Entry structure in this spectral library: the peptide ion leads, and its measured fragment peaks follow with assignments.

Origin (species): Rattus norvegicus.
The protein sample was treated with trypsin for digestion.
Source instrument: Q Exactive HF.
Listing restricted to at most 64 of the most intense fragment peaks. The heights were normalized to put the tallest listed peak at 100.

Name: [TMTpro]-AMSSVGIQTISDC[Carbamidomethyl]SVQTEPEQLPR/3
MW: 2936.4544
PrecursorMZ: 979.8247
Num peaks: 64
143.118 4
175.119 6 y1
187.144 3
194.092 2
195.076 3
212.103 15 QT-H2O internal
213.087 4
227.102 3 EP internal
230.113 5 QT internal
255.145 4 y2-NH3
272.172 27 y2
299.172 2 GIQ internal
325.187 4
329.128 2
341.109 3
341.145 2
355.161 8 PEQ internal
363.097 3 SDC[Carbamidomethyl] internal
376.251 7 b1
381.710 3
382.209 4
385.256 10 y3
468.245 4 PEQL internal
507.292 8 b2
513.314 10 y4
531.187 3
594.324 8 b3
663.345 9 b4-H2O
681.356 22 b4
722.383 3 y6-NH3
739.409 100 y6
752.429 6 a5
762.414 8 b5-H2O
780.424 37 b5
819.436 3 b6-H2O
836.443 3
837.445 92 b6
850.439 3 y7-H2O
868.452 24 y7
922.535 9 a7
950.530 68 b7
969.500 37 y8
1078.587 22 b8
1080.532 10 y9-NH3
1097.558 36 y9
1135.609 2
1135.619 3
1143.610 3
1161.625 40 b9-H2O
1179.636 34 b9
1196.626 14 y10
1246.713 3
1274.709 20 b10-H2O
1283.660 16 y11
1292.721 10 b10
1379.753 5 b11
1443.689 13 y12
1494.779 5 b12
1558.716 10 y13
1627.729 6 y14-H2O
1645.748 30 y14
1740.829 2 y15-H2O
1758.833 4 y15
1859.880 3 y16
How sure: confident, 99%

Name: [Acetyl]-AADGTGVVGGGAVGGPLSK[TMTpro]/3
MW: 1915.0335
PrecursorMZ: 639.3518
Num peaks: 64
110.071 28
120.081 72
136.076 17
155.082 23
175.119 14
183.149 26
185.092 13 b2
211.144 10
212.103 8 GGP internal
230.170 17
243.109 12 GGGA internal
244.093 9 ADG internal
268.163 8 GPL internal
300.119 14 b3
305.215 26 whole tag
314.182 10
323.225 27
342.177 13
357.140 12 b4
388.288 15
390.304 11
418.299 46
423.236 13
440.178 16 b5-H2O
440.283 32
451.320 98 y1
458.187 9 b5
497.199 47 b6-H2O
515.210 12 b6
531.383 48
538.352 100 y2
553.367 18
581.362 43
596.267 10 b7-H2O
598.389 26
614.279 9 b7
618.378 12
651.437 25 y3
652.305 35
685.457 34
729.425 14
735.437 10
748.490 38 y4
763.337 10
780.363 13
805.510 8 y5
806.513 16
832.526 16
845.457 9
849.598 9
862.536 18 y6
863.535 44
907.451 11
940.394 27
962.604 9
1003.672 10
1011.617 8
1023.430 9
1118.646 22
1123.658 31
1138.741 24
1166.736 32
1251.825 8
1278.784 45
How sure: confident, 99%

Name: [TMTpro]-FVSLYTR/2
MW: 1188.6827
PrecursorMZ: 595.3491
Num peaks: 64
110.071 16
112.087 2 imm. R-NH3
116.071 2
120.081 9 imm. F
136.076 13 imm. Y
141.102 2
158.092 5 y1-NH3
159.092 2
167.093 2
175.119 16 y1
183.113 2
201.123 7
229.118 2
230.170 6
233.180 3
259.140 4 y2-NH3
276.167 2 y2
286.103 1
305.214 7 whole tag
323.225 8
348.257 2
388.288 3
418.298 2
420.240 1
422.203 3 y3-NH3
424.288 2 a1
433.273 1
439.229 1 y3
440.283 4
451.320 12
452.283 5 b1
519.310 3
532.341 2
551.351 4 b2
552.316 2 y4
590.347 2
638.384 10 b3
639.347 3 y5
647.368 2
661.457 2
718.330 2
723.473 2 a4
733.458 4 b4-H2O
738.414 4 y6
746.457 2
751.467 11 b4
762.395 5
833.432 2
885.482 2
914.530 4 b5
957.516 3
960.527 4
961.545 3
1011.529 8
1014.540 9
1017.548 6
1028.552 88
1034.570 100
1057.550 7
1060.560 2
1062.565 5
1189.680 53
1239.739 4
1454.768 4
How sure: confident, 99%

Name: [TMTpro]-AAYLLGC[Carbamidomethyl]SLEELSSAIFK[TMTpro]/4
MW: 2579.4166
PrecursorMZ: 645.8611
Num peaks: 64
120.081 26 imm. F
136.076 10 imm. Y
157.061 2
157.134 2
173.128 3 SL-CO internal
201.124 4 SL internal
230.170 4
232.141 2
233.165 2
233.180 2
243.134 4 LE internal
259.093 7 EE internal
287.081 2 GC[Carbamidomethyl]S-H2O internal
305.092 2 GC[Carbamidomethyl]S internal
305.214 5 whole tag
312.156 2 SLE-H2O internal
330.166 3 SLE internal
348.220 5
348.257 10 a1
354.166 2 LEE-H2O internal
372.177 5 LEE internal
376.251 5 b1
388.288 2
418.296 2
441.198 3
447.292 18 b2
447.776 2
451.320 52 y1
459.208 4 SLEE internal
508.341 3
518.326 2
533.325 2
582.357 7 a3
597.386 2
598.389 94 y2
609.350 2
610.352 78 b3
619.238 2
676.260 3
695.442 5 a4
711.473 26 y3
722.435 3
723.436 100 b4
759.494 3
772.482 3
782.510 8 y4
789.344 4
836.520 37 b5
869.542 9 y5
893.542 14 b6
902.427 2
956.574 10 y6
962.563 4
1031.584 5
1049.595 5
1053.573 7 b7
1069.659 4 y7
1122.596 8 b8-H2O
1140.603 7 b8
1198.701 2 y8
1235.676 6 b9-H2O
1253.688 3 b9
1290.771 8
1382.733 5 b10
How sure: confident, 99%